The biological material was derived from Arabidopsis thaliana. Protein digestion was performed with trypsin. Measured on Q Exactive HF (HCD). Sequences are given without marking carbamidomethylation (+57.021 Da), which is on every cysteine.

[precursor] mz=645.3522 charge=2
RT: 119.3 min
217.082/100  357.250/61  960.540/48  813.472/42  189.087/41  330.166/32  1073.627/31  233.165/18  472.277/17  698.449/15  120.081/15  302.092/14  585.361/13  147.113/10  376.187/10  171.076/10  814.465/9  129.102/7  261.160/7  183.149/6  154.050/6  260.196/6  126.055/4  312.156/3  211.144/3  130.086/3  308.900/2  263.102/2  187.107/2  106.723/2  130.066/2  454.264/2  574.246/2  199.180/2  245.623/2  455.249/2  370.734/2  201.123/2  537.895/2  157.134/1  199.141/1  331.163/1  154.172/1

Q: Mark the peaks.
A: {"147.113": "y(1) +K", "260.196": "y(2) +L", "357.250": "y(3) +P", "472.277": "y(4) +D", "585.361": "y(5) +L", "698.449": "y(6) +L", "813.472": "y(7) +D", "960.540": "y(8) +F", "1073.627": "y(9) +L", "217.082": "b(2) +SE", "330.166": "b(3) +L", "129.102": "y(1)-H2O", "130.086": "y(1)-NH3", "454.264": "y(4)-H2O", "455.249": "y(4)-NH3", "312.156": "b(3)-H2O", "574.246": "b(5)-H2O", "189.087": "a(2)", "183.149": "internal-PL-CO", "211.144": "internal-PL", "233.165": "internal-LF-CO", "261.160": "internal-LF", "263.102": "internal-FD", "376.187": "internal-LFD", "120.081": "immonium F"}

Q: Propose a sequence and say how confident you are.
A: SELFDLLDPLK (0.99)

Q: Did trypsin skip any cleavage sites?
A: No missed sites.